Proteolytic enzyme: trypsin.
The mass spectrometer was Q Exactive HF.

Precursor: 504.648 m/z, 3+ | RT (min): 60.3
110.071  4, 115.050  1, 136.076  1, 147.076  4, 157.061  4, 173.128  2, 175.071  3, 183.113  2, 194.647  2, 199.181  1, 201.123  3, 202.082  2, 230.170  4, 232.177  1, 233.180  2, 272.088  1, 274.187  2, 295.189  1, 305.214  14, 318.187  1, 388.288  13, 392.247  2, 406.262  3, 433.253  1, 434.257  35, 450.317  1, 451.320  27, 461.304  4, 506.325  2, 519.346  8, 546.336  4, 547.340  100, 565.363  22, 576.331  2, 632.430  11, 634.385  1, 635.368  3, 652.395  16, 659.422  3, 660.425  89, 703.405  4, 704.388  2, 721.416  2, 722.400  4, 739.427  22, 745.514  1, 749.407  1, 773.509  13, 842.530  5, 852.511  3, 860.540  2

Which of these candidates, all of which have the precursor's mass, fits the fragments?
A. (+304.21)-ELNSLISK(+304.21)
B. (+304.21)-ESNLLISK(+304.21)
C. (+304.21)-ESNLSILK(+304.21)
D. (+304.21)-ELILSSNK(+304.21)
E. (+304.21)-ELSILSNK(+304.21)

Candidate D. The counts of b and y ions that match are 3 for A, 2 for B, 2 for C, 10 for D and 7 for E.

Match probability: 99%
What each peak is:
y1 451.32
y2 565.36
y3 652.40
y4 739.43
y5 852.51
b1 434.26
b2 547.34
b3 660.43
b4 773.51
b5 860.54
y3-H2O 634.39
y3-NH3 635.37
y3-NH3++ 318.19
y4-H2O 721.42
y4-NH3 722.40
b5-H2O 842.53
a1 406.26
a2 519.35
a3 632.43
a4 745.51
internal SS-CO 147.08
internal SS-H2O 157.06
internal LS-CO 173.13
internal SS 175.07
internal LS-H2O 183.11
internal LS 201.12
internal SN 202.08
intact tag 305.21